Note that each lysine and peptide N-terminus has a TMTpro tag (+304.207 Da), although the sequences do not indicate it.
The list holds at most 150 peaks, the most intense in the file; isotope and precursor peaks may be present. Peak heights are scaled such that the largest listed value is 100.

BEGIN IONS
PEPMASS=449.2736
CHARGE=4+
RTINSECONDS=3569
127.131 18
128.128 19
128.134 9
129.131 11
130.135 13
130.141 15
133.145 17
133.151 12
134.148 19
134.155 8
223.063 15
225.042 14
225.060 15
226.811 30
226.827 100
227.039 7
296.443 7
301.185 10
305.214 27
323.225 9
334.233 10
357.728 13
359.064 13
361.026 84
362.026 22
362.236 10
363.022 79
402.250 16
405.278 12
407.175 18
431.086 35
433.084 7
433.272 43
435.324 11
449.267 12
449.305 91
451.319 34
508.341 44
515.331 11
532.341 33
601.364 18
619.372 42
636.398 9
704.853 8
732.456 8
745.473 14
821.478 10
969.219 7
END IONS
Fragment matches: 451.319 y1 +K, 508.341 y2 +G, 636.398 y3 +Q, 821.478 y5 +NA, 362.236 b1 +G, 433.272 b2 +A, 532.341 b3 +V, 619.372 b4 +S, 732.456 b5 +L, 601.364 b4-H2O, 405.278 a2, 305.214 cleaved tag, 127.131 reporter ion, 128.128 reporter ion, 128.134 reporter ion, 129.131 reporter ion, 130.135 reporter ion, 130.141 reporter ion, 133.145 reporter ion, 133.151 reporter ion, 134.148 reporter ion, 134.155 reporter ion
Interpretation: GAVSLAAVNAQGK (99%)
Mods: only the fixed ones
Precursor error: -0.2 ppm
Matched intensity: 39%
Backbone bonds with an ion: 9 of 12
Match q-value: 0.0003
Protein: FecR protein domain-containing protein (Bd2642, Q6MJX4)
Residues: 156-168
Protein's organism: Bdellovibrio bacteriovorus
Residues whose order the peaks leave open: A6-V8, N9-A10

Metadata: The sample originates from Bdellovibrio bacteriovorus HD100. Experimental condition: strain: HD100 and K-12 MG1655; material: cell pellet; genotype: wild type; medium: Ca/HEPES buffer. Digested with trypsin. The spectra were recorded on Orbitrap Fusion Lumos.